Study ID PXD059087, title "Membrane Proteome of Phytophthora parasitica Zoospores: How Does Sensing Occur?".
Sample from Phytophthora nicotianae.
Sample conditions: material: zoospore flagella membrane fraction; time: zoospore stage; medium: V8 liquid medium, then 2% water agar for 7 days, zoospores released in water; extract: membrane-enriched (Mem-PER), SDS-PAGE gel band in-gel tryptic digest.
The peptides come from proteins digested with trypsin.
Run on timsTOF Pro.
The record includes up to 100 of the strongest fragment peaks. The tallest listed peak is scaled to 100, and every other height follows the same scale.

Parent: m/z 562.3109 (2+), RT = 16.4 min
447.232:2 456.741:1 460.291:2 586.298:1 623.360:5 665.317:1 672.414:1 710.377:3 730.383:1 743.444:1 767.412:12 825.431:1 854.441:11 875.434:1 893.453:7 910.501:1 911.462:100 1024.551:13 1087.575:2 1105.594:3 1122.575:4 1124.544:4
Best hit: VIGSGSYSVVR (firm, 99%)
Modified residues: none; Chemical formula: C49H82N14O16; Calculated monoisotopic mass: 1122.6033 Da; Precursor mass error: +3.5 ppm; Backbone bonds with an ion: 7 of 10; Taxon: Phytophthora nicotianae; Precursor neutral mass: 1122.607 Da
Peak identities:
y4 460.29
y5 623.36
y6 710.38
y7 767.41
y8 854.44
y9 911.46
y10 1024.55
y9-H2O 893.45
y9-H2O++ 447.23